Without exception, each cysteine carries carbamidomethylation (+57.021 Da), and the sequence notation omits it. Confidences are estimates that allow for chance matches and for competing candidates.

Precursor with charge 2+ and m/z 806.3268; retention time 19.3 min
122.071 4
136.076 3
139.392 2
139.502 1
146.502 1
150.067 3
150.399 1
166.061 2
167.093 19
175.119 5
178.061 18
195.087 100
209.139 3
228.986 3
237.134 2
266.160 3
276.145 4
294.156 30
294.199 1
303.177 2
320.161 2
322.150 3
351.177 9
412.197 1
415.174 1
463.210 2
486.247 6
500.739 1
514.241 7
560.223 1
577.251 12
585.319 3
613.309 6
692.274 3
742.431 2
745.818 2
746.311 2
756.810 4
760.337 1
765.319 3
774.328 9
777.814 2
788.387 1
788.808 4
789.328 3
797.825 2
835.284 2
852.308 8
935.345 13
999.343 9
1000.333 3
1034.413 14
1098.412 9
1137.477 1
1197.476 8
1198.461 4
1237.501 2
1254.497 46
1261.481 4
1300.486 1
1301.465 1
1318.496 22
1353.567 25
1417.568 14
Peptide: GHVGYVM[Oxidation]CDNCGAR
Confidence: 0.99
PTMs: oxidation on M7 | Elemental formula: C63H98N22O22S3 | Precursor mass error: +0.1 ppm | Explained intensity: 84% | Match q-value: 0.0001
Peaks accounted for:
136.076,imm(Y)
167.093,a2
175.119,y1
195.087,b2
209.139,internal HV-CO
237.134,internal HV
266.160,a3
276.145,b3-H2O
294.156,b3
303.177,y3
320.161,internal VGY
351.177,b4
463.210,y4
486.247,a5
514.241,b5
560.223,y5-NH3
577.251,y5
613.309,b6
692.274,y6
745.818,y13-CH4SO++
760.337,b7
774.328,parent-CH4SO++
777.814,y13++
835.284,y7-NH3
852.308,y7
935.345,y8-CH4SO
999.343,y8
1034.413,y9-CH4SO
1098.412,y9
1197.476,y10-CH4SO
1254.497,y11-CH4SO
1261.481,y10
1300.486,y11-H2O
1301.465,y11-NH3
1318.496,y11
1353.567,y12-CH4SO
1417.568,y12

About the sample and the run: Experimental condition: organism: Metallosphaera javensis; material: whole cells; treatment: none (host monoculture). Peptides were generated by digestion with trypsin. Precursors were fragmented using HCD; instrument: Orbitrap Exploris 480.